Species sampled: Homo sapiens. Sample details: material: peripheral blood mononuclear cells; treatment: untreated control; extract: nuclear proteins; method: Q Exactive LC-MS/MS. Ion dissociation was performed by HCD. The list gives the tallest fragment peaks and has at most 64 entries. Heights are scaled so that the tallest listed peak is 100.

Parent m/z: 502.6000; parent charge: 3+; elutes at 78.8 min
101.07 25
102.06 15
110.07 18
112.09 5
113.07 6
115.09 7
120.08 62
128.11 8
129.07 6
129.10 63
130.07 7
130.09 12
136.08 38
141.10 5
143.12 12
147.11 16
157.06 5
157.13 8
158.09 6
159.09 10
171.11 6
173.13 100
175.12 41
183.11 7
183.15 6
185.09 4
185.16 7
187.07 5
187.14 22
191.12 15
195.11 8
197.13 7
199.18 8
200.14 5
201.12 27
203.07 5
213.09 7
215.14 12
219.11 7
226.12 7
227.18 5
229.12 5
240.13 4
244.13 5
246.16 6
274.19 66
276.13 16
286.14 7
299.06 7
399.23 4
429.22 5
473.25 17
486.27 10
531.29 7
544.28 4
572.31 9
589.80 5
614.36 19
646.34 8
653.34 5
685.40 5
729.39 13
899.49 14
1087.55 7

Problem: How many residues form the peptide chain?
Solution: Residue count: 14.

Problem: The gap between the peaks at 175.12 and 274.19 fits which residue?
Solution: Observed difference: 99.07. Matching residue: valine (V). Residue mass: 99.07.

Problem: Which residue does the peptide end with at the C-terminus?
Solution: Arginine [R].

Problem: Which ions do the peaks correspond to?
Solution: y1 at 175.12, y2 at 274.19, y3 2+ at 195.11, y4 at 486.27, y5 at 614.36, y6 at 729.39, y8 at 899.49, y10 at 1087.55, y10 2+ at 544.28, y12 2+ at 653.34, b2 at 201.12, y1-NH3 at 158.09, b2-H2O at 183.11, a2 at 173.13, int VA-CO at 143.12, int VA at 171.11, int PD-CO at 185.09, int AF-CO at 191.12, int PD at 213.09, int AF at 219.11, int ID at 229.12, int DK at 244.13, int AFG at 276.13, int GID at 286.14, immonium R-NH3 at 112.09, immonium F at 120.08

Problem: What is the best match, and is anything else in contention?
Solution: TVAFGMGIDKPDVR
Posterior probability: 99%
Could also be: none in contention

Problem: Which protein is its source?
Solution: ATP-dependent DNA helicase Q1 (RECQL, P46063), residues 371 to 384.

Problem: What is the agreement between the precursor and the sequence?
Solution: We calculate m/z 502.5975, so the error is +4.9 ppm.

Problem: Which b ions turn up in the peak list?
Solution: b2.